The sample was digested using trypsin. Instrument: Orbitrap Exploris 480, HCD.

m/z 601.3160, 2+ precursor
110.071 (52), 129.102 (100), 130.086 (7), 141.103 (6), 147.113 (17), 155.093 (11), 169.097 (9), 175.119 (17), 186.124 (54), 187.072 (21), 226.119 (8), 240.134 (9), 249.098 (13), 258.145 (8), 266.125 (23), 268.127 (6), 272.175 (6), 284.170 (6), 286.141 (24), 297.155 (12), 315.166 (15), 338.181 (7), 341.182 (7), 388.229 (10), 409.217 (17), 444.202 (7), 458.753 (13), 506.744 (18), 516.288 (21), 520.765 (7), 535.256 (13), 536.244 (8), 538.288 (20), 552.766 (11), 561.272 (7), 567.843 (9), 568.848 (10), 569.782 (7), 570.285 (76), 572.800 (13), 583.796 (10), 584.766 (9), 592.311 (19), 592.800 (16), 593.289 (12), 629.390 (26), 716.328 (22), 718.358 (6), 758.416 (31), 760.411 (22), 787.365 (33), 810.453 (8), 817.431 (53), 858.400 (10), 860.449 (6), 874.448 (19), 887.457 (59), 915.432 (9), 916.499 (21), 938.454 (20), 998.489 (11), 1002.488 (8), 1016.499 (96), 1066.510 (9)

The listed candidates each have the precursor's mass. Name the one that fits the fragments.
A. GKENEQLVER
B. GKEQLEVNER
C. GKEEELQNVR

C

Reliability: near certain
Peak identities: 1016.499 -> y8, 887.457 -> y7, 186.124 -> b2, 758.416 -> y6, 516.288 -> y4, 592.311 -> precursor-H2O 2+, 175.119 -> y1, 592.800 -> precursor-NH3 2+, 315.166 -> b3, 572.800 -> y9 2+, 297.155 -> b3-H2O, 998.489 -> y8-H2O, 388.229 -> y3, 169.097 -> b2-NH3
Probable second peptide in the scan: EGVVGPELHHK (2+), giving 147.113 -> y1, 187.072 -> b2, 284.170 -> y2, 286.141 -> b3, 760.411 -> y6, 817.431 -> y7, 916.499 -> y8